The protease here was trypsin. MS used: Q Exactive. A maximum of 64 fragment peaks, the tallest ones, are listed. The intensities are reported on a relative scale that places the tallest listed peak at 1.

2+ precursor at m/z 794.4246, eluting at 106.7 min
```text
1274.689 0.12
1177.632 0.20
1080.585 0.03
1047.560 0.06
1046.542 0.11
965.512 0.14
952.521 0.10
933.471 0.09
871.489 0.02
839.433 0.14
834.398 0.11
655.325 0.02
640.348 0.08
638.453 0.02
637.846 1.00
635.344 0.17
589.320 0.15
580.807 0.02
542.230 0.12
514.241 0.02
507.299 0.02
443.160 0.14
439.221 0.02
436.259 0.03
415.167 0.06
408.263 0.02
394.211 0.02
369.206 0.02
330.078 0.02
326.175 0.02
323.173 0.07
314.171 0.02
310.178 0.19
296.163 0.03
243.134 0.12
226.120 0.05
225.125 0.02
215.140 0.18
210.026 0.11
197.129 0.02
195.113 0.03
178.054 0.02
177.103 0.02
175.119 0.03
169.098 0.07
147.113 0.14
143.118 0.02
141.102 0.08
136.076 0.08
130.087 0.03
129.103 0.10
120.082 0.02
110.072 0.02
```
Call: EIAPPQIGFPVEYK (0.50); ELAPPQIGFPVEYK (0.50)
Measured neutral mass: 1586.835 Da
Peak assignments (best match): 120.082 -> immonium F, 129.103 -> y1-H2O, 130.087 -> y1-NH3, 136.076 -> immonium Y, 141.102 -> AP-CO internal, 147.113 -> y1, 169.098 -> AP internal, 195.113 -> PP internal, 197.129 -> PV internal, 215.140 -> a2, 225.125 -> b2-H2O, 226.120 -> PQ internal, 243.134 -> b2, 296.163 -> b3-H2O, 310.178 -> y2, 314.171 -> b3, 323.173 -> PPQ internal, 326.175 -> PVE internal, 394.211 -> APPQ internal, 436.259 -> PPQI internal, 439.221 -> y3, 580.807 -> y10-NH3 2+, 589.320 -> y10 2+, 635.344 -> y5, 637.846 -> y11 2+, 640.348 -> PPQIGF internal, 839.433 -> y7, 952.521 -> y8, 1080.585 -> y9, 1177.632 -> y10, 1274.689 -> y11